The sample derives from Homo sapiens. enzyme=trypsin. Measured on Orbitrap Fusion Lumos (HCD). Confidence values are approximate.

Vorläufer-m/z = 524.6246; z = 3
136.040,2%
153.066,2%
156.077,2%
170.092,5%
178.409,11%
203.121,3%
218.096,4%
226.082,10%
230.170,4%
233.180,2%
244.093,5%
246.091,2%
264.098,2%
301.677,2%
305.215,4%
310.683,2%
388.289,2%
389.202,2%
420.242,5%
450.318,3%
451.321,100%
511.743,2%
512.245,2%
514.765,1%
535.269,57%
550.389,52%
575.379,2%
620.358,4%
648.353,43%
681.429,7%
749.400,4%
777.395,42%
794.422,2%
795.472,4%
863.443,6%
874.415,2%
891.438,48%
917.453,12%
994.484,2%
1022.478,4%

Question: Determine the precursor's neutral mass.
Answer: With 1.00728 as the proton mass, (m/z − 1.00728) × 3 = 1570.852 Da.

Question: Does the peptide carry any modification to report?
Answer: Yes, record a TMTpro tag on the N-terminus and a TMTpro tag on K8.

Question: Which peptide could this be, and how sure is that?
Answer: {"(+304.21)-DDIENMVK(+304.21)": "very strong"}

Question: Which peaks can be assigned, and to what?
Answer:
mz,ion
451.321,y1
550.389,y2
681.429,y3
795.472,y4
420.242,b1
535.269,b2
648.353,b3
777.395,b4
891.438,b5
1022.478,b6
874.415,b5-NH3
620.358,a3
749.400,a4
863.443,a5
994.484,a6
218.096,NM-CO internal
226.082,EN-H2O internal
244.093,EN internal
246.091,NM internal
305.215,whole tag